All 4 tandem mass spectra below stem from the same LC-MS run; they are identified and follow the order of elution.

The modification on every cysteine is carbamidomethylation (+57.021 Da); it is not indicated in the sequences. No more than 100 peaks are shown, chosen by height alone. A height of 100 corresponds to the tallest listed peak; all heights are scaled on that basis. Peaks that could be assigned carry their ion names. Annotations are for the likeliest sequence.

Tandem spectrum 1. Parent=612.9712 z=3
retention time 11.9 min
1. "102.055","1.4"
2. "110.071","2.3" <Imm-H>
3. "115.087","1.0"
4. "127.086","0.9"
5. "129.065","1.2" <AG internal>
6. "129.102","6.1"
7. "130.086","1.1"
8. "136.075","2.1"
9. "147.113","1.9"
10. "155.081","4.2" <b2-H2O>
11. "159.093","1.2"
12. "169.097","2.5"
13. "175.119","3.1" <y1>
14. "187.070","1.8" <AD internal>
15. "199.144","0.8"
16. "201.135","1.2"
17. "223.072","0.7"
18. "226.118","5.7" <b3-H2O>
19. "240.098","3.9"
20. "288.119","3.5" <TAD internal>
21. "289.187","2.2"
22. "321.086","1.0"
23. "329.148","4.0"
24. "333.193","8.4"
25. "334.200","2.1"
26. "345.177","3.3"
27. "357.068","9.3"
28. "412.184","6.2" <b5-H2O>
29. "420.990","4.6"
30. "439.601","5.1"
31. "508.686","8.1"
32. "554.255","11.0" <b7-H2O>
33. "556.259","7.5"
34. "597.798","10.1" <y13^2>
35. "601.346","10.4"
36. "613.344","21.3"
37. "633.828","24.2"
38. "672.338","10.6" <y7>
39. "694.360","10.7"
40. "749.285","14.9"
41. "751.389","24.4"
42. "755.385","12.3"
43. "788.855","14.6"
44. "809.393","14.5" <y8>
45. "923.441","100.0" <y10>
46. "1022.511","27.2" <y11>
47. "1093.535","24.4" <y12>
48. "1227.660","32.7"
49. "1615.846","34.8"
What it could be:
* ATADAAAATAVGGHGQAGPSR (90%)

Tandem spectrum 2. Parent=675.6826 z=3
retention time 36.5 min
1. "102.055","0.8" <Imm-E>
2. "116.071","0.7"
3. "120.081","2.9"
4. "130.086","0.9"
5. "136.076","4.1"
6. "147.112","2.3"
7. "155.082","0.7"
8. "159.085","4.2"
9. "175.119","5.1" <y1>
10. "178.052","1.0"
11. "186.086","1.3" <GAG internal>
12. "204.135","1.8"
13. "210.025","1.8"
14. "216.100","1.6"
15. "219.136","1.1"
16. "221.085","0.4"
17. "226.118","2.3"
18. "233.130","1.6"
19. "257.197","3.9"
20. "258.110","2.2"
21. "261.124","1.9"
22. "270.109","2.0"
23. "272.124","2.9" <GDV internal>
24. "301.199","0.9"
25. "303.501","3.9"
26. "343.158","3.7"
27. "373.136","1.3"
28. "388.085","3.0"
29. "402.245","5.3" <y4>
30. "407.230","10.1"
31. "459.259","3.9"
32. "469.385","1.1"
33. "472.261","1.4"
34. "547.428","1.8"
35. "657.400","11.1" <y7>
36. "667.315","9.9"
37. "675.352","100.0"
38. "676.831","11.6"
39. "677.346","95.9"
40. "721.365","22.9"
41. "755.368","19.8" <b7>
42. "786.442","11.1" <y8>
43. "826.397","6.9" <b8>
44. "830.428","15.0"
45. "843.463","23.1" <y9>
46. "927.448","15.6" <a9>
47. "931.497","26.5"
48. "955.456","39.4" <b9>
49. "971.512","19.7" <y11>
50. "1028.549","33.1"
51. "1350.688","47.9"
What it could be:
* RPTGDVEAEVGAGEAAIAVGR (90%)

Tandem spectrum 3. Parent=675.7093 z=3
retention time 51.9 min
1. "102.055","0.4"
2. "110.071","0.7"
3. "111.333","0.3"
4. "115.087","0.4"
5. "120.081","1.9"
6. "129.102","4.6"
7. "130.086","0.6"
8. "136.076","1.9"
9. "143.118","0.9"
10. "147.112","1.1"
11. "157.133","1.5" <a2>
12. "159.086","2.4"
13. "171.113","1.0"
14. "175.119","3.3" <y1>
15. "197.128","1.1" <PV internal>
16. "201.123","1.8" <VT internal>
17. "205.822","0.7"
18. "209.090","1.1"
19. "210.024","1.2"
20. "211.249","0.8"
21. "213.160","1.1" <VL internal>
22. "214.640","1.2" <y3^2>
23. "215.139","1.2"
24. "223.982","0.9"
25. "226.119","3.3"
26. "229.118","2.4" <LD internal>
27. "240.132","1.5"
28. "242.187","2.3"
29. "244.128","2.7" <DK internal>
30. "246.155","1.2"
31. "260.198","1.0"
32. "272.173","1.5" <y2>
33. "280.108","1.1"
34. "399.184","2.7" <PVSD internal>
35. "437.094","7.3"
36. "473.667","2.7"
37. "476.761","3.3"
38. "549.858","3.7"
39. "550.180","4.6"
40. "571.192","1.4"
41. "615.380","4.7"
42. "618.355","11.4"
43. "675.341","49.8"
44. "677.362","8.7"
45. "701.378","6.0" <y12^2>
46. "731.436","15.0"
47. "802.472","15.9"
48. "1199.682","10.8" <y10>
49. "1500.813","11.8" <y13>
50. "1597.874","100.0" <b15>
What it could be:
* ALDKPVSDVTVLMLDRPR (90%)

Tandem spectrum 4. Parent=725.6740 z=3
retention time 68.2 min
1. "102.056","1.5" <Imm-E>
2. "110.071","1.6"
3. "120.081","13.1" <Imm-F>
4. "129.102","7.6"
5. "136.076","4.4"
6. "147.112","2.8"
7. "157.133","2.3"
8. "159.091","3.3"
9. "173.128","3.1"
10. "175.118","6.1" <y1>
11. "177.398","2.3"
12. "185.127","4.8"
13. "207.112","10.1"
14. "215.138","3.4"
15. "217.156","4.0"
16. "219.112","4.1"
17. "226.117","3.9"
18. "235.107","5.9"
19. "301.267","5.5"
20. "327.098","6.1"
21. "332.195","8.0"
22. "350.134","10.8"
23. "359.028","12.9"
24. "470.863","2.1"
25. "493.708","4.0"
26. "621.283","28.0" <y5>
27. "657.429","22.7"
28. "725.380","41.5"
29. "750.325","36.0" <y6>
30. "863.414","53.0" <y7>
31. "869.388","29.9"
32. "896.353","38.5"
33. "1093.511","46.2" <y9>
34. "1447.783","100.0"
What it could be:
* KFTNFDDITTEIEDETTR (90%)

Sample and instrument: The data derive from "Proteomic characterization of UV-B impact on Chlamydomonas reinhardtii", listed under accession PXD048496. The biological source of the sample is Chlamydomonas reinhardtii. Sample details: material: cells, membrane-enriched pellet; treatment: UV-B; time: 16 h; medium: High Salt Medium. Proteolytic enzyme: trypsin. Acquisition was done on Q Exactive HF.